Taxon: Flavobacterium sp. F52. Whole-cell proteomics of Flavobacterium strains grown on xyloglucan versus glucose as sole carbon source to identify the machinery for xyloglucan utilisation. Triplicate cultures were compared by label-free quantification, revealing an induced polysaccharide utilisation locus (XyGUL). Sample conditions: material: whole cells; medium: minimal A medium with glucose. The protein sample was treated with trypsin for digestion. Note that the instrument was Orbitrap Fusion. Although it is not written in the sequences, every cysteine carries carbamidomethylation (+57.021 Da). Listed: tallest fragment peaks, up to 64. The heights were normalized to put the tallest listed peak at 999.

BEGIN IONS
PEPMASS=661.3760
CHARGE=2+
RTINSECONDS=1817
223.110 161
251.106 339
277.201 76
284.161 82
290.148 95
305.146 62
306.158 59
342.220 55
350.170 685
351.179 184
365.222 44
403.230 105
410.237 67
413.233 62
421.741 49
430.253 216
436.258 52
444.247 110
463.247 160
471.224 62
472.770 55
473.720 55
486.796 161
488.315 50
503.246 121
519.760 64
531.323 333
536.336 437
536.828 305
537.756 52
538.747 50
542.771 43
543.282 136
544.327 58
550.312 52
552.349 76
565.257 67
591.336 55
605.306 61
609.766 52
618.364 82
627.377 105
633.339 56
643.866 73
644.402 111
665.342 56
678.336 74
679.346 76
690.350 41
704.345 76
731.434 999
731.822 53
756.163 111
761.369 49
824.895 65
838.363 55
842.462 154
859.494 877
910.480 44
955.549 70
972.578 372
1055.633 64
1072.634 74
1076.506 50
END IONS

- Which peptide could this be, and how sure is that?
  SYVLQSLKIDR
Probability: 99%
Also possible: none

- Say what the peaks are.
  223.110 a2, 251.106 b2, 290.148 y2, 350.170 b3, 403.230 y3, 421.741 y7-17^2, 430.253 y7^2, 463.247 b4, 486.796 y8^2, 531.323 y4, 536.336 y9^2, 627.377 y5-17, 644.402 y5, 678.336 b6, 731.434 y6, 842.462 y7-17, 859.494 y7, 955.549 y8-17, 972.578 y8

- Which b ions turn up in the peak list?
  b2, b3, b4 and b6.